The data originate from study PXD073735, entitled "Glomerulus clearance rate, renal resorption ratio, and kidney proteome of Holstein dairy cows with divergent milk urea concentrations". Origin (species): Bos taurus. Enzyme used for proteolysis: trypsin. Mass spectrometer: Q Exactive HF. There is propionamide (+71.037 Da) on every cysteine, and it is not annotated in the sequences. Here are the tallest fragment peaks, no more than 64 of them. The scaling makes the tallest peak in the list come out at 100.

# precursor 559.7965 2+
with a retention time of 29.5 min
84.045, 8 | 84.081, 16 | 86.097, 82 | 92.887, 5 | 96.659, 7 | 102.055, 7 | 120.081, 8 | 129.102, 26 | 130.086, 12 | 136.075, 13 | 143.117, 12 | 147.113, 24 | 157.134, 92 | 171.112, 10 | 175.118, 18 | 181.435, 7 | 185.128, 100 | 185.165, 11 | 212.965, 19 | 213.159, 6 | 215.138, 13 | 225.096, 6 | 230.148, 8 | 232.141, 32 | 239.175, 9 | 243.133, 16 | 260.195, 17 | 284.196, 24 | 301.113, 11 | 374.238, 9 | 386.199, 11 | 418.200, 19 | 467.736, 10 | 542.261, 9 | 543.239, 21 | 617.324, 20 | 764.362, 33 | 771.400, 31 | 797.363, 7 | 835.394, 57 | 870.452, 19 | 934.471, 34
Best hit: ALVAM[+15.9949]NENLK (confident, 99%)
Modifications: oxidation on M5 | Explained intensity: 73% | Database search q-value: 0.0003 | Organism: Bos taurus
Peak assignments: 84.045 [Imm-E-H2O], 84.081 [Imm-K-NH3], 86.097 [Imm-L/I], 102.055 [Imm-E], 129.102 [y1-H2O], 130.086 [y1-NH3], 143.117 [int. VA-CO], 147.113 [y1], 157.134 [a2], 171.112 [int. VA], 185.128 [b2], 185.165 [int. LV-CO], 213.159 [int. LV], 260.195 [y2], 284.196 [b3], 374.238 [y3], 418.200 [y7++], 467.736 [y8++], 617.324 [y5], 764.362 [y6], 771.400 [y7-CH4SO], 835.394 [y7], 934.471 [y8]